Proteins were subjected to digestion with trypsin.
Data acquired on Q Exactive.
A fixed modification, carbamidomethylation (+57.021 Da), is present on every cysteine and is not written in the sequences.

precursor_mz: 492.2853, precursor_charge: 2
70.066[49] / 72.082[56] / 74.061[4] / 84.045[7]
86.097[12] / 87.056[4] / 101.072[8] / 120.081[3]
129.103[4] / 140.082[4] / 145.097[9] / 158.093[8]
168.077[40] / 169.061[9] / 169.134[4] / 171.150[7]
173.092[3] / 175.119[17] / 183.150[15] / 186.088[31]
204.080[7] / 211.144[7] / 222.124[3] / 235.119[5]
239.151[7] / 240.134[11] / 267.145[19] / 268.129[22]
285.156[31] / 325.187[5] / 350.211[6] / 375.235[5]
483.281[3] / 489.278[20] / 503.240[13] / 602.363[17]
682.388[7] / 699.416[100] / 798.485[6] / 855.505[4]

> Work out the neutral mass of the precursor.
By the relation M = (m/z − 1.00728) × 2, M is 982.556 Da.

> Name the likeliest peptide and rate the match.
1) QGVPLNSLR [almost certain]

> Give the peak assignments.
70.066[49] imm(P) / 72.082[56] imm(V) / 74.061[4] ? / 84.045[7] imm(Q-NH3)
86.097[12] imm(L/I) / 87.056[4] imm(N) / 101.072[8] a1 / 120.081[3] ?
129.103[4] ? / 140.082[4] ? / 145.097[9] ? / 158.093[8] a2
168.077[40] b2-H2O / 169.061[9] b2-NH3 / 169.134[4] ? / 171.150[7] ?
173.092[3] ? / 175.119[17] y1 / 183.150[15] int. PL-CO / 186.088[31] b2
204.080[7] ? / 211.144[7] int. PL / 222.124[3] ? / 235.119[5] ?
239.151[7] ? / 240.134[11] ? / 267.145[19] b3-H2O / 268.129[22] b3-NH3
285.156[31] b3 / 325.187[5] int. PLN / 350.211[6] y6++ / 375.235[5] y3
483.281[3] p-H2O++ / 489.278[20] y4 / 503.240[13] ? / 602.363[17] y5
682.388[7] y6-NH3 / 699.416[100] y6 / 798.485[6] y7 / 855.505[4] y8